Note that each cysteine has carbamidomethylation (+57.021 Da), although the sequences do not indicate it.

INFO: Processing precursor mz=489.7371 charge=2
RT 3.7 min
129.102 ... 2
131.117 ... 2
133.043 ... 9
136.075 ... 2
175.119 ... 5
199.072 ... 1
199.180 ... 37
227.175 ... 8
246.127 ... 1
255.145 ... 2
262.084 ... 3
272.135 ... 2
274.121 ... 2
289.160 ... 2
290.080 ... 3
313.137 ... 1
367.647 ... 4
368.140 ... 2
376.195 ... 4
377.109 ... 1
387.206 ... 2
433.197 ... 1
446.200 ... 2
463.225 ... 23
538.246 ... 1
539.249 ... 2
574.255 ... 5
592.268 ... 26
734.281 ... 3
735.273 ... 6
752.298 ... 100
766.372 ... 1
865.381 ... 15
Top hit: LLCESSNR
Chance of being right: 99%
Also possible: none in contention
Modifications: only the fixed ones; Formula: C38H67N13O15S; Precursor mass error: -0.4 ppm; Matched intensity: 95%; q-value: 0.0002; Order not shown by the fragments: none
Fragment assignments: imm C(cam) at 133.04, y(1) at 175.12, a(2) at 199.18, b(2) at 227.18, internal LC-CO at 246.13, internal CE-CO at 262.08, y(2)-NH3 at 272.14, internal LC at 274.12, y(2) at 289.16, internal CE at 290.08, y(6)-H2O^2+ at 367.65, y(6)-NH3^2+ at 368.14, y(3) at 376.20, internal CES at 377.11, b(3) at 387.21, y(7)^2+ at 433.20, y(4)-NH3 at 446.20, y(4) at 463.23, y(5)-H2O at 574.26, y(5) at 592.27, y(6)-H2O at 734.28, y(6)-NH3 at 735.27, y(6) at 752.30, y(7) at 865.38

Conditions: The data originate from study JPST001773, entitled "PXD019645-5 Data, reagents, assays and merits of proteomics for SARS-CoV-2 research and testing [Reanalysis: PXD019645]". Digestion protease: trypsin. Spectra were acquired on Orbitrap Fusion Lumos.